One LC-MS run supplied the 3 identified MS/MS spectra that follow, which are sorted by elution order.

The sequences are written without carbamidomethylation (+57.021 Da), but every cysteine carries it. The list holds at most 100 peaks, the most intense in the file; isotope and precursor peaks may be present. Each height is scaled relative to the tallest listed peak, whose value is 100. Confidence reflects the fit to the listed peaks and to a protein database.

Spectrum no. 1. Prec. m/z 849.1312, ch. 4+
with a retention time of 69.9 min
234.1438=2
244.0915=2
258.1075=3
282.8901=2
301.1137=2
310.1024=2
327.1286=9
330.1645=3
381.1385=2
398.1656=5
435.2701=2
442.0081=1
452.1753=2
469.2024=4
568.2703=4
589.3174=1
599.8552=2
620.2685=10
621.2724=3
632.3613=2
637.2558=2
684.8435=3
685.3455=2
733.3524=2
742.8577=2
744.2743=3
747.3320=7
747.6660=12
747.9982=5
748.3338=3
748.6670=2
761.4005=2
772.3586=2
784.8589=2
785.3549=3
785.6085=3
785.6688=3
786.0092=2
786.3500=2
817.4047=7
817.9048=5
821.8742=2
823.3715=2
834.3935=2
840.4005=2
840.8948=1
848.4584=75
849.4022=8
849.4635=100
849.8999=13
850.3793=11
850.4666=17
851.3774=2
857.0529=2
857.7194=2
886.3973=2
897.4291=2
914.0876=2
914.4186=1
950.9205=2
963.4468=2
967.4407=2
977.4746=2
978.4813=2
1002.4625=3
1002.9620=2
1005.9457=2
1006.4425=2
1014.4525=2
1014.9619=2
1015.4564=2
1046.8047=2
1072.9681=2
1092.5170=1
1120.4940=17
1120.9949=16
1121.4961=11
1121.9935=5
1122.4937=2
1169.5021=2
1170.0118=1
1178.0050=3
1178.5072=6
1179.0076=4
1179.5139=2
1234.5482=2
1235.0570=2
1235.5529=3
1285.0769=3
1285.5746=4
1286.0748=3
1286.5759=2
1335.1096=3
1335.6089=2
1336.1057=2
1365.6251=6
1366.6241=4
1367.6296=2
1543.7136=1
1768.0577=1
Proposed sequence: EGAPNDAAVTLDPDQQEAHRDAEETLPCESK
Certainty: 0.99
Runners-up: nothing close
Chemical formula: C138H217N41O57S
Explained intensity: 37%
Cleavages seen: 14 of 30
Stretches of unproven order: E1-A3, P4-N5, D6-V9, P13-D14, A18-E23, P27-E29, S30-K31
Explained peaks: 234.1438 y2+ | 258.1075 b3+ | 301.1137 NDA internal | 327.1286 PND internal | 330.1645 TLD internal | 398.1656 APND internal | 452.1753 b5-NH3+ | 469.2024 b5+ | 568.2703 PNDAAV internal | 620.2685 y5+ | 621.2724 y5+ isotope | 637.2558 b7-H2O+ | 733.3524 y6+ | 747.3320 y19+++ | 747.6660 y19+++ isotope | 747.9982 y19+++ 2nd isotope | 748.3338 y19+++ 3rd isotope | 784.8589 y28++++ | 785.6688 y20+++ | 786.0092 y20+++ isotope | 786.3500 y20+++ 2nd isotope | 821.8742 y14++ | 823.3715 y21+++ | 834.3935 y7+ | 857.0529 y22+++ | 886.3973 y15++ | 963.4468 y8+ | 1005.9457 y17-NH3++ | 1006.4425 y17-NH3++ isotope | 1014.4525 y17++ | 1014.9619 y17++ isotope | 1015.4564 y17++ 2nd isotope | 1120.4940 y19++ | 1120.9949 y19++ isotope | 1121.4961 y19++ 2nd isotope | 1121.9935 y19++ 3rd isotope | 1169.5021 y20-NH3++ | 1170.0118 y20-NH3++ isotope | 1178.0050 y20++ | 1178.5072 y20++ isotope | 1179.0076 y20++ 2nd isotope | 1179.5139 y20++ 3rd isotope | 1234.5482 y21++ | 1235.0570 y21++ isotope | 1235.5529 y21++ 2nd isotope | 1285.0769 y22++ | 1285.5746 y22++ isotope | 1286.0748 y22++ 2nd isotope | 1286.5759 y22++ 3rd isotope

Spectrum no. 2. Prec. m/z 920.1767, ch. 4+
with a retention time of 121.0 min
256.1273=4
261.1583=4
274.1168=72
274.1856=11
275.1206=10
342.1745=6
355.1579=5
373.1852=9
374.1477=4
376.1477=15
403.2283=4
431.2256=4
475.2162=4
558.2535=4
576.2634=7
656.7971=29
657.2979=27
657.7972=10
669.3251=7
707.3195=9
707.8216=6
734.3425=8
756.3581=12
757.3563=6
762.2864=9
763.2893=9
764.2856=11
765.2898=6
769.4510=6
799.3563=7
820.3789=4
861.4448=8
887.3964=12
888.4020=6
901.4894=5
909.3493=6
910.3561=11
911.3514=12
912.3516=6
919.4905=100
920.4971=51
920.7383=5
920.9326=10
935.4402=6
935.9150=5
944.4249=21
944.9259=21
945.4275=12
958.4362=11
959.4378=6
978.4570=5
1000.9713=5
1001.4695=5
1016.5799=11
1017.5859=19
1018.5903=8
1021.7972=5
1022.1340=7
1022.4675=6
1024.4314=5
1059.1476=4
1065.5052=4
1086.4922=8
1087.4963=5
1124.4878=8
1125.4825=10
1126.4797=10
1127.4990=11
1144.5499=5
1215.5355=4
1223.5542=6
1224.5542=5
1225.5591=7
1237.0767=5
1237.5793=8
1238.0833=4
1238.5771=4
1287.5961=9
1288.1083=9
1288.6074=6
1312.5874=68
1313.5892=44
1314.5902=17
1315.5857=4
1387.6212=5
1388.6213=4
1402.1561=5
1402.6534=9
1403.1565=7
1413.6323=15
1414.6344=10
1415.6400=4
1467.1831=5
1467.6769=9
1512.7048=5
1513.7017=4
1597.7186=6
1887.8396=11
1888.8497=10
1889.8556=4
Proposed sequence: SWVNQMETQTGEASKLPYDVTPEQAMSHEEVR
Certainty: 0.99
Runners-up: nothing close
Chemical formula: C156H241N43O56S2
Explained intensity: 61%
Cleavages seen: 19 of 31
Stretches of unproven order: S1-W2, N4-Q5, M6-E7, T8-Q9, G11-K15, P17-D19, H28-E29, V31-R32
Explained peaks: 274.1168 b2+ | 274.1856 y2+ | 275.1206 b2+ isotope | 342.1745 VNQ internal | 355.1579 PEQ internal | 373.1852 b3+ | 374.1477 NQM internal | 376.1477 PYD internal | 403.2283 y3+ | 475.2162 PYDV internal | 576.2634 PYDVT internal | 656.7971 y11++ | 657.2979 y11++ isotope | 657.7972 y11++ 2nd isotope | 669.3251 y5+ | 707.3195 y12++ | 707.8216 y12++ isotope | 756.3581 y6+ | 757.3563 y6+ isotope | 887.3964 y7+ | 888.4020 y7+ isotope | 935.4402 b17-H2O++ | 935.9150 y16-NH3++ | 944.4249 y16++ | 944.9259 y16++ isotope | 945.4275 y16++ 2nd isotope | 958.4362 y8+ | 959.4378 y8+ isotope | 1000.9713 y17++ | 1001.4695 y17++ isotope | 1021.7972 y27+++ | 1022.1340 y27+++ isotope | 1022.4675 y27+++ 2nd isotope | 1086.4922 y9+ | 1087.4963 y9+ isotope | 1215.5355 y10+ | 1223.5542 b22-NH3++ | 1237.0767 y22++ | 1237.5793 y22++ isotope | 1238.0833 y22++ 2nd isotope | 1238.5771 y22++ 3rd isotope | 1287.5961 y23++ | 1288.1083 y23++ isotope | 1288.6074 y23++ 2nd isotope | 1312.5874 y11+ | 1313.5892 y11+ isotope | 1314.5902 y11+ 2nd isotope | 1315.5857 y11+ 3rd isotope | 1387.6212 b25-NH3++ | 1402.1561 y25++ | 1402.6534 y25++ isotope | 1403.1565 y25++ 2nd isotope | 1413.6323 y12+ | 1414.6344 y12+ isotope | 1415.6400 y12+ 2nd isotope | 1512.7048 y13+ | 1513.7017 y13+ isotope | 1887.8396 y16+ | 1888.8497 y16+ isotope | 1889.8556 y16+ 2nd isotope

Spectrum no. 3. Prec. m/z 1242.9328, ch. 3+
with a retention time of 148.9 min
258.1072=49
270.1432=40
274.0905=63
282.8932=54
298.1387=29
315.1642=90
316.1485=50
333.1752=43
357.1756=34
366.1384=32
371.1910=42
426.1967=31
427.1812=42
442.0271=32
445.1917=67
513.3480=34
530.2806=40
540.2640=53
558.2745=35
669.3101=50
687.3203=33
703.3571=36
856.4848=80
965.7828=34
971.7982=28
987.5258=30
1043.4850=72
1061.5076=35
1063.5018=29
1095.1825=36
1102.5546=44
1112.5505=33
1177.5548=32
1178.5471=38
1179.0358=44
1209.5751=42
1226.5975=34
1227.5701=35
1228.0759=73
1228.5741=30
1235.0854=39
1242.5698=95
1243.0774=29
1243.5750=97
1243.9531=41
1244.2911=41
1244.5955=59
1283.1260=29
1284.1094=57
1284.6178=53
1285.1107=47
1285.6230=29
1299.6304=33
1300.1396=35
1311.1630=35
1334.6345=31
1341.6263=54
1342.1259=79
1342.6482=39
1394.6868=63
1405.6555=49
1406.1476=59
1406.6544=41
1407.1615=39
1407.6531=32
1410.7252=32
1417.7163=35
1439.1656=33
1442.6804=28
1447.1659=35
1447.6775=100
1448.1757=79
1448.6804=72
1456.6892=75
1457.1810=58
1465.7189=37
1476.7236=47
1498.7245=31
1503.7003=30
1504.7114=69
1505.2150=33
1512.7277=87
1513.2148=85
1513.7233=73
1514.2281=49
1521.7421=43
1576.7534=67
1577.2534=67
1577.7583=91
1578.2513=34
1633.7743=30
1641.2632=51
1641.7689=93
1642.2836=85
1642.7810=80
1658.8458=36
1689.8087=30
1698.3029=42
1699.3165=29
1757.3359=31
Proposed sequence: TIDDLEENLSTAKEENVGMHQVLDQTLQELNSL
Certainty: 0.90
Runners-up: nothing close
Chemical formula: C156H256N42O61S
Explained intensity: 48%
Cleavages seen: 12 of 32
Stretches of unproven order: T1-D4, E7-L9, S10-V22, T26-L27, N31-L33
Explained peaks: 315.1642 y3-H2O+ | 316.1485 y3-NH3+ | 333.1752 y3+ | 357.1756 ENL internal | 371.1910 LQE internal | 427.1812 b4-H2O+ | 445.1917 b4+ | 530.2806 a5+ | 540.2640 b5-H2O+ | 558.2745 b5+ | 669.3101 b6-H2O+ | 687.3203 b6+ | 703.3571 y6+ | 1043.4850 b9+ | 1227.5701 b22++ | 1228.0759 b22++ isotope | 1228.5741 b22++ 2nd isotope | 1284.1094 b23++ | 1284.6178 b23++ isotope | 1285.1107 b23++ 2nd isotope | 1285.6230 b23++ 3rd isotope | 1341.6263 b24++ | 1342.1259 b24++ isotope | 1342.6482 y24++ | 1405.6555 b25++ | 1406.1476 b25++ isotope | 1406.6544 b25++ 2nd isotope | 1407.1615 b25++ 3rd isotope | 1447.1659 b26-H2O++ | 1447.6775 b26-NH3++ | 1448.1757 b26-NH3++ isotope | 1448.6804 b26-NH3++ 2nd isotope | 1503.7003 b27-H2O++ | 1512.7277 b27++ | 1576.7534 b28++ | 1577.2534 b28++ isotope | 1577.7583 b28++ 2nd isotope | 1578.2513 b28++ 3rd isotope | 1641.2632 b29++ | 1641.7689 b29++ isotope | 1642.2836 b29++ 2nd isotope | 1642.7810 b29++ 3rd isotope

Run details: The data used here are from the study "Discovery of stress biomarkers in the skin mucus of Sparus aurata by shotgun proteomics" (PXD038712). The sample derives from Sparus aurata. Conditions of this sample: material: skin mucus; treatment: hypoxia. The proteins were cleaved with trypsin. Acquisition instrument: Q Exactive.